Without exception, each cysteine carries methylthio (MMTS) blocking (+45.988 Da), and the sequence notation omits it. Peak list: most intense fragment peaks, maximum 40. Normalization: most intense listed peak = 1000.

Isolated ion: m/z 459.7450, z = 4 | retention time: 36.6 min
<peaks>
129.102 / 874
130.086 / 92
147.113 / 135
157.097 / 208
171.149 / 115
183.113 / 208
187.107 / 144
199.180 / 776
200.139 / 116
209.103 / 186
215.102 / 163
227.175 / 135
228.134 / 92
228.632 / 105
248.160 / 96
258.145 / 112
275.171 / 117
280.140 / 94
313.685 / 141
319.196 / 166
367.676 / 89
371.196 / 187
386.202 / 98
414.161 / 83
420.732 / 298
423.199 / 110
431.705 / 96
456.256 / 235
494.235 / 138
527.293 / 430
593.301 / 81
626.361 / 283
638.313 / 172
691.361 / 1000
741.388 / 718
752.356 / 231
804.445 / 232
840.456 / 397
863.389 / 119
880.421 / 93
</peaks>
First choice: QVKPSDNAGVVDVAHATK
Est. probability: 99%
Lower-ranked matches: none
Modifications: none
Elemental formula: C78H130N24O27
Calculated monoisotopic mass: 1834.9537 Da
Error: -1.5 ppm
Protein match: Uncharacterized protein (AXG93_399s1250, A0A176WL04)
Precursor neutral mass: 1834.951 Da
Peak assignments:
147.11	y1
248.16	y2
319.20	y3
456.26	y4
228.63	y4++
527.29	y5
626.36	y6
313.69	y6++
741.39	y7
371.20	y7++
840.46	y8
420.73	y8++
228.13	b2
129.10	y1-H2O
130.09	y1-NH3
638.31	b6-NH3
752.36	b7-NH3
880.42	b9-NH3
200.14	a2
157.10	GV internal
187.11	VD-CO internal
209.10	AH internal
215.10	VD internal
280.14	AHA internal
414.16	PSDN internal
423.20	DVAH internal

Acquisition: Origin (species): Marchantia polymorpha. The protease used was trypsin. Mass spectrometer: Orbitrap Exploris 480. Fragmentation method: HCD.